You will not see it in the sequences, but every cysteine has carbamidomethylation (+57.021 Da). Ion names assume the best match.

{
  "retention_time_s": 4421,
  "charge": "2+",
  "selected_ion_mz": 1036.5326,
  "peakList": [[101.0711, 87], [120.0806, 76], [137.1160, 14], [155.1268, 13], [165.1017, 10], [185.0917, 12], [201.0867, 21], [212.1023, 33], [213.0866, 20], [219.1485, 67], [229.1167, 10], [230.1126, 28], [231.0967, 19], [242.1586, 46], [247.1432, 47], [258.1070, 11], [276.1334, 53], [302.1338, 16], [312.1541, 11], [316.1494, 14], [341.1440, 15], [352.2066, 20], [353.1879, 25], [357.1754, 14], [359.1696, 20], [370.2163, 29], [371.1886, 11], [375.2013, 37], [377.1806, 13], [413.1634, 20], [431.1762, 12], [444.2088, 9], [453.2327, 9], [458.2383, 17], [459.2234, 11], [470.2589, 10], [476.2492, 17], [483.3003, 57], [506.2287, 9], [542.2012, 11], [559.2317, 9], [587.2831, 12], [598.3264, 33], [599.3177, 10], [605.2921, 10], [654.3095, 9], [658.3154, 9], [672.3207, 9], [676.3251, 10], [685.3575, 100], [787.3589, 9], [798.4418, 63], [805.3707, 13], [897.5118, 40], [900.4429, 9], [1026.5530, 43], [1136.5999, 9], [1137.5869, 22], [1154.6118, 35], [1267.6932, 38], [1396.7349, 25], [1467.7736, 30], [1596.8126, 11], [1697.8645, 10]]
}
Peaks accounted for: y1 at 155.1268, y2 at 242.1586, y3 at 370.2163, y4 at 483.3003, y5 at 598.3264, y6 at 685.3575, y7 at 798.4418, y8 at 897.5118, y9 at 1026.5530, y10 at 1154.6118, y11 at 1267.6932, y12 at 1396.7349, y13 at 1467.7736, y14 at 1596.8126, y15 at 1697.8645, b2 at 247.1432, b3 at 375.2013, b4 at 476.2492, b5 at 605.2921, b6 at 676.3251, b7 at 805.3707, y1-18 at 137.1160, y3-18 at 352.2066, y3-17 at 353.1879, y10-18 at 1136.5999, y10-17 at 1137.5869, b4-18 at 458.2383, b4-17 at 459.2234, b5-18 at 587.2831, b6-18 at 658.3154, b7-18 at 787.3589, b8-18 at 900.4429, a2 at 219.1485, internal-EA at 201.0867, internal-QT-18 at 212.1023, internal-TE-18 at 213.0866, internal-EV at 229.1167, internal-QT at 230.1126, internal-TE at 231.0967, internal-QE at 258.1070, internal-FQ at 276.1334, internal-TEA at 302.1338, internal-ISD at 316.1494, internal-QEV at 357.1754, internal-FQT-18 at 359.1696, internal-ELQ at 371.1886, internal-FQT at 377.1806, internal-TEAE at 431.1762, internal-SDLQ at 444.2088, internal-LQEV at 470.2589, immonium Q at 101.0711, immonium F at 120.0806
Candidate: VFQTEAELQEVISDLQSK(+8.01)
Assignment confidence: high
Alternative assignments: none
PTMs: a heavy SILAC label on K18
Monoisotopic mass: 2071.0565 Da
Mass error: -2.8 ppm
Matched intensity: 91%
From protein: DNA repair protein RAD50 (RAD50, Q92878)
Position in protein: 687-704
Protein's organism: Homo sapiens

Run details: The sample was sourced from Homo sapiens. Sample conditions: strain: HEK293T; material: nuclear extract pull-down; extract: mononucleosome pull-down, in-gel digest; bait: H2AK119ub1 mononucleosome and unmodified H2A mononucleosome mixed. Protease for the digest: trypsin. MS instrument: Q Exactive | fragmentation: HCD.